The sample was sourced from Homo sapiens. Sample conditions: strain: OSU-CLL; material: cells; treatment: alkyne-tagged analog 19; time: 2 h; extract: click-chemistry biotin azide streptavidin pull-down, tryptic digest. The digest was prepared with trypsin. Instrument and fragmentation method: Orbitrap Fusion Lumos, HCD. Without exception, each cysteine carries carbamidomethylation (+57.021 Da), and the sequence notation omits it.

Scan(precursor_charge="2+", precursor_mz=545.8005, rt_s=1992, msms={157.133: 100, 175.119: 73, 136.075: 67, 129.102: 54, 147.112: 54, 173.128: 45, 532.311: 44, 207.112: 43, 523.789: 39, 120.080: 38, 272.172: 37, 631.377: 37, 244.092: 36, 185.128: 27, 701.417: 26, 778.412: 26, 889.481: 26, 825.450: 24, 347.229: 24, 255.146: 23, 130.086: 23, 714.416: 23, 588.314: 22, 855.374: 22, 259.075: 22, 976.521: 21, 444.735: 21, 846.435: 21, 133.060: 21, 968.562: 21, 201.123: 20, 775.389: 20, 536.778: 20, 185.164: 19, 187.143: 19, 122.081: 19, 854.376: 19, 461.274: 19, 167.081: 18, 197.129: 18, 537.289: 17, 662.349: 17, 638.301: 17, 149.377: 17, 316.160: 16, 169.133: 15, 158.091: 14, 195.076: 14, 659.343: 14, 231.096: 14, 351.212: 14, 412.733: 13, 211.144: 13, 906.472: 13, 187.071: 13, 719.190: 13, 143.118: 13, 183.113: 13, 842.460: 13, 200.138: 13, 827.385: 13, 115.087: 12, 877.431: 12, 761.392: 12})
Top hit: AIQM(+15.99)VANSLK
Chance of being right: 0.99
Runners-up: none found
Precursor mass error: +1.1 ppm
Explained intensity: 31%
Cleavages seen: 7 of 9
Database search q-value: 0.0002
Measured neutral mass: 1089.586 Da
Residues whose order the peaks leave open: A1-I2, S8-L9
Fragment annotation:
| m/z | ion |
|---|---|
| 157.133 | a2 |
| 129.102 | y1-18 |
| 147.112 | y1 |
| 532.311 | y5 |
| 631.377 | y6 |
| 185.128 | b2 |
| 778.412 | y7 |
| 347.229 | y3 |
| 130.086 | y1-17 |
| 714.416 | y7-64 |
| 444.735 | y8-18^2 |
| 461.274 | y4 |
| 537.289 | p-17^2 |
| 906.472 | y8 |
| 761.392 | y7-17 |